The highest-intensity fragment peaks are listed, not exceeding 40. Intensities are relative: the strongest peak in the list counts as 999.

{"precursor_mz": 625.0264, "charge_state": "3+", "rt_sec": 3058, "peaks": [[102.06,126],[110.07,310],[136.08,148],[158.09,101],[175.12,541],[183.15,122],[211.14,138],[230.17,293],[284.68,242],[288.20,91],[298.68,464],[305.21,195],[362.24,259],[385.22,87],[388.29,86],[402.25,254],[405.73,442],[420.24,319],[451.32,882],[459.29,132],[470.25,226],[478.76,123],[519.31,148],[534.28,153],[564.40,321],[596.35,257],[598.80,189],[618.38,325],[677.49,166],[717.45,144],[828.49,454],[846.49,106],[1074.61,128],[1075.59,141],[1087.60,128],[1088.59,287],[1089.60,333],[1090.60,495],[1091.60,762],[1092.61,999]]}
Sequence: (tmtpro)-GPHVDEQELIK(tmtpro)
Confidence: 0.99
Alternatives: none
Modified residues: a TMTpro tag on the N-terminus and a TMTpro tag on K11 | Monoisotopic mass: 1872.0602 Da | Error: -1.5 ppm | Share of listed intensity explained: 37% | Bonds covered: 9 of 10 | Protein match: Glyoxylate/hydroxypyruvate reductase A HPR2 (HPR2, Q9CA90) | Observed mass: 1872.057 Da | Order not shown by the fragments: V4-D5
Ion assignments:
- imm. E, 102.06
- imm. H, 110.07
- b(3)++, 298.68
- whole tag, 305.21
- b(1), 362.24
- b(5)++, 405.73
- y(1), 451.32
- b(2), 459.29
- b(6)++, 470.25
- b(7)++, 534.28
- y(2), 564.40
- b(3), 596.35
- b(8)++, 598.80
- y(3), 677.49
Probably mixed in: (tmtpro)-DVVVENLR, charge 2, m/z 624.37; its peaks: y(1) 175.12, y(2) 288.20, y(3) 402.25, b(2) 519.31, b(3) 618.38, b(4) 717.45, y(7) 828.49, b(5) 846.49

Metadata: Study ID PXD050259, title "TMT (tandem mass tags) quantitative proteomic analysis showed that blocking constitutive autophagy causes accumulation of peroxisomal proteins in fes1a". The specimen is from Arabidopsis thaliana. Sample details: material: seedlings; medium: MS solid medium. Enzyme used for proteolysis: trypsin. The instrument was Q Exactive HF, and the fragmentation method was HCD.